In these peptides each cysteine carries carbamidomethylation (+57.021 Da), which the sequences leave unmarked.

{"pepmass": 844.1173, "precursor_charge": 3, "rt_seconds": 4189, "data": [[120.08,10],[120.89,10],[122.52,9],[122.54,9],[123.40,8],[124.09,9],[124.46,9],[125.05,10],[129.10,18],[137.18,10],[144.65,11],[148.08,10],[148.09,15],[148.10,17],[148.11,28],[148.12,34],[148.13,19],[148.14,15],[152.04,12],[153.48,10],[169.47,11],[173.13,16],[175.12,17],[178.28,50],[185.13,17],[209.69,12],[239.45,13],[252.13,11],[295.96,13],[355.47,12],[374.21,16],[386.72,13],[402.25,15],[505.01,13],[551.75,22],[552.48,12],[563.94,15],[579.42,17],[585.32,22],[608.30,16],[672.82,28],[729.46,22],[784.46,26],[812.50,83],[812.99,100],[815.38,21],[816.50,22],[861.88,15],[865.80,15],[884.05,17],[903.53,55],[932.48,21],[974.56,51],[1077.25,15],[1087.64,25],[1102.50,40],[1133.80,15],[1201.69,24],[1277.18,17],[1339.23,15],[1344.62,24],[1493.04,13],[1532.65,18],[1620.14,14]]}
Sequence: NINRDMATGEIEVLASSLTIINR
Estimated confidence: high, 99%
Mods: none | Precursor mass error: +3.2 ppm | Cleavages seen: 11 of 22 | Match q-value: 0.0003 | From protein: Aspartate--tRNA ligase (aspS, Q8XCI7) | Residues: 82-104 | Precursor neutral mass: 2529.330 Da | Residues the ladder does not order: N1-A7, T8-E10, L18-I20, I21-N22
Fragment annotation:
175.12 y1
402.25 y3
729.46 y6
816.50 y7
903.53 y8
974.56 y9
1087.64 y10
815.38 b7
1102.50 b10
551.75 b10^2
608.30 b11^2
1344.62 b12
672.82 b12^2

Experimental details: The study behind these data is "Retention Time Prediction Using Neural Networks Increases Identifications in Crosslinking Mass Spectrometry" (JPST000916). Organism(s): Escherichia coli. Experimental condition: material: Fanconi anaemia monoubiquitin ligase complex; extract: SCX fractionation; fraction: SCX 25 to 28. Proteolysis: trypsin. Measurements were performed with Q Exactive as the instrument.